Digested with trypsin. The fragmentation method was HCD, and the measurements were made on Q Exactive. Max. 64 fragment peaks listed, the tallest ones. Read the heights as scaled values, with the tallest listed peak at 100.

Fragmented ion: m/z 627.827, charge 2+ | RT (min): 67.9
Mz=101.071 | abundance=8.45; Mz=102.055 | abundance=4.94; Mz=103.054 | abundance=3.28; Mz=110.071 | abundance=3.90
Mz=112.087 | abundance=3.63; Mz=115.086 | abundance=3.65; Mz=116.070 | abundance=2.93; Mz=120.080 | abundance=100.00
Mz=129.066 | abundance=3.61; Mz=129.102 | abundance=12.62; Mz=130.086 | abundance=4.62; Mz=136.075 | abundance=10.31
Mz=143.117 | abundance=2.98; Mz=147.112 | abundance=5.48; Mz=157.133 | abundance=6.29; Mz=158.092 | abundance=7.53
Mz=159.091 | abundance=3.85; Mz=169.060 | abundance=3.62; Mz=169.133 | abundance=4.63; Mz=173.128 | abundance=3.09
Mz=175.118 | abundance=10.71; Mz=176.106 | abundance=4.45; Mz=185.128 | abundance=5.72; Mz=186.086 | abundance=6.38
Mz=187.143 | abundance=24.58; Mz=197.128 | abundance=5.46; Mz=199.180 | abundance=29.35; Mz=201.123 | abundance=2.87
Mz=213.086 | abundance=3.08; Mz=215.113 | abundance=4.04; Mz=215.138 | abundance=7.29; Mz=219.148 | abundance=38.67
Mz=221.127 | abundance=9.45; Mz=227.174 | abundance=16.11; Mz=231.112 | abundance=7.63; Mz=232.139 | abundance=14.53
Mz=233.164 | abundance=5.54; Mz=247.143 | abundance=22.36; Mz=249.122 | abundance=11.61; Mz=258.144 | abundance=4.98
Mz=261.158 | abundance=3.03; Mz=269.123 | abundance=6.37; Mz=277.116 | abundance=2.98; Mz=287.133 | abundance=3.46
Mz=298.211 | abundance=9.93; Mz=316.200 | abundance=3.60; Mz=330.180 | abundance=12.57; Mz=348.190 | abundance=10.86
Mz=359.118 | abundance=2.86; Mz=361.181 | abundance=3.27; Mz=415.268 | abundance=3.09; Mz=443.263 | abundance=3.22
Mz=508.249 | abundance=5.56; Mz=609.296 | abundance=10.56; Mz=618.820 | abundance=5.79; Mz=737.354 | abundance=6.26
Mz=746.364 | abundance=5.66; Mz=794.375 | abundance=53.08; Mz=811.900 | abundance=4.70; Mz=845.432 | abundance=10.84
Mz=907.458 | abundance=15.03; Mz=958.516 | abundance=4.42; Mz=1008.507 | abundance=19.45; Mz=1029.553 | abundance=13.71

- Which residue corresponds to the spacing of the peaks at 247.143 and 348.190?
  The step is 101.047; threonine (T) has residue mass 101.048 and matches it.

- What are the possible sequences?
  VFTIGQTFEGR
Confidence: confident

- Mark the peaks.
  175.118 (y1) | 232.139 (y2) | 361.181 (y3) | 508.249 (y4) | 609.296 (y5) | 737.354 (y6) | 794.375 (y7) | 907.458 (y8) | 1008.507 (y9) | 247.143 (b2) | 348.190 (b3) | 158.092 (y1-NH3) | 215.113 (y2-NH3) | 330.180 (b3-H2O) | 443.263 (b4-H2O) | 219.148 (a2) | 618.820 (precursor-H2O++) | 186.086 (int. GQ) | 187.143 (int. TI-CO) | 197.128 (int. TI-H2O) | 215.138 (int. TI) | 221.127 (int. FT-CO) | 231.112 (int. FT-H2O) | 249.122 (int. FT) | 269.123 (int. GQT-H2O) | 277.116 (int. FE) | 287.133 (int. GQT) | 101.071 (immonium Q) | 102.055 (immonium E) | 112.087 (immonium R-NH3) | 120.080 (immonium F)
Looks chimeric with: LIAIVDDQLQK/2 at m/z 628.37, with 147.112 (y1) | 227.174 (b2) | 298.211 (b3) | 746.364 (y6) | 845.432 (y7) | 958.516 (y8) | 1029.553 (y9)